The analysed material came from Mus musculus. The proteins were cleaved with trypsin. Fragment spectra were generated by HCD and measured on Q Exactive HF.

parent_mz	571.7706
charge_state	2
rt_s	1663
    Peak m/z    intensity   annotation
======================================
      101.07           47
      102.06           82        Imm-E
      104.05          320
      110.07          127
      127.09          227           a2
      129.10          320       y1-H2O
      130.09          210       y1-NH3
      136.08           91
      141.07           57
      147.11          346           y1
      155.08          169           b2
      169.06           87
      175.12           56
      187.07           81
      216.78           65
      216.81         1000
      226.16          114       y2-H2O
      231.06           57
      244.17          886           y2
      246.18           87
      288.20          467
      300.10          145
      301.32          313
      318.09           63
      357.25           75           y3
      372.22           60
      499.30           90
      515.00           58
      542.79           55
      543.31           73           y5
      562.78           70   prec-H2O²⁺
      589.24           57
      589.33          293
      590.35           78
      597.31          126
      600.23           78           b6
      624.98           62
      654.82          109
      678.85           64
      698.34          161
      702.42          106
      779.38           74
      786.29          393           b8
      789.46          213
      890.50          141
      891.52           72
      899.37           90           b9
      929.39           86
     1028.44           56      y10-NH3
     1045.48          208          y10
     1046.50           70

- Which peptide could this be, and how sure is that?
  PGSNEDADIPK
Match probability: 99%

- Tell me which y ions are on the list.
  y1, y2, y3, y5 and y10.